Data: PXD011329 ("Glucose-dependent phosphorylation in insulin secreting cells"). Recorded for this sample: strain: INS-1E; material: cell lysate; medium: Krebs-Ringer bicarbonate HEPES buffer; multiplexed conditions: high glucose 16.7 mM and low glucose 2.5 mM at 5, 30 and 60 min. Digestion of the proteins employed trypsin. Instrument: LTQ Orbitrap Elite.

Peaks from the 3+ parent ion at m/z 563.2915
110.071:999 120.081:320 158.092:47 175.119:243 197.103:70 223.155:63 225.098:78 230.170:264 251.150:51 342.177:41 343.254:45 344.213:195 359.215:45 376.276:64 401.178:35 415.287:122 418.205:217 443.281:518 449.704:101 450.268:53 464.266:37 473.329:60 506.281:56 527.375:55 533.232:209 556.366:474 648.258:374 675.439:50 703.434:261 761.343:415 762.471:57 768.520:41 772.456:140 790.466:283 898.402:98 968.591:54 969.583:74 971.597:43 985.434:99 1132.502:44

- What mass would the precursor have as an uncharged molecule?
  1686.853 Da = 3 × (m/z − 1.00728).

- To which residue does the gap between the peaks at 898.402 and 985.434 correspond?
  The peaks are 87.032 apart, matching serine (S) with residue mass 87.032.

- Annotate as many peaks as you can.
  175.119 y1 +R | 418.205 y3 +NE | 533.232 y4 +D | 648.258 y5 +D | 761.343 y6 +L | 898.402 y7 +H | 449.704 y7^2 | 985.434 y8 +S | 1132.502 y9 +F | 344.213 b1 +(tmt)-N | 443.281 b2 +V | 556.366 b3 +L | 703.434 b4 +F | 790.466 b5 +S | 464.266 b6^2 +H | 158.092 y1-NH3 | 401.178 y3-NH3 | 772.456 b5-H2O | 415.287 a2 | 675.439 a4 | 762.471 a5 | 197.103 SH-CO internal | 223.155 HL-CO internal | 225.098 SH internal | 251.150 HL internal | 110.071 imm. H | 120.081 imm. F | 230.170 tag ion

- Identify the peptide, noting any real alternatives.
  (tmt)-NVLFSHLDDNER
Probability correct: 99%

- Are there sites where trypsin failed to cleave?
  Zero missed sites.

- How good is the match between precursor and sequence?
  The error is -0.1 ppm relative to the theoretical m/z of 563.2916.

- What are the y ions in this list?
  y1, y3, y4, y5, y6, y7, y8 and y9.